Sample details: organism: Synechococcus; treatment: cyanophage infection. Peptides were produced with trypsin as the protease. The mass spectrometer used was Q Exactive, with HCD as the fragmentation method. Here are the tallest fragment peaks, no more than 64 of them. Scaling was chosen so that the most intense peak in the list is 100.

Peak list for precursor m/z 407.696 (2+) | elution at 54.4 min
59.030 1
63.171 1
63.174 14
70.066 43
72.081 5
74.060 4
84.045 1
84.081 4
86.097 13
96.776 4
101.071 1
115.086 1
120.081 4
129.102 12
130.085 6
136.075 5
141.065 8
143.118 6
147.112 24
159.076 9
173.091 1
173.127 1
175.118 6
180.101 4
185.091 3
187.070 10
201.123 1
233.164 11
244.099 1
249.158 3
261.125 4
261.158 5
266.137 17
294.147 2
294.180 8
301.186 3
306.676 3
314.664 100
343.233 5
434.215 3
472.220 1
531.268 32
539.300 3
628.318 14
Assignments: 175.118 y(1)+, 434.215 y(3)+, 531.268 y(4)+, 266.137 y(4)++, 628.318 y(5)+, 314.664 y(5)++, 187.070 b(2)+, 159.076 a(2)+, 294.180 int. PPV, 70.066 imm. P, 72.081 imm. V
Candidates:
1. ADPPVC[Carbamidomethyl]R [good]
Modified residues: carbamidomethylation on C6
Elemental formula: C33H55N11O11S
Theoretical neutral mass: 813.3803 Da
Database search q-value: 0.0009
Measured neutral mass: 813.377 Da
Order not shown by the fragments: A1-D2, V5-C6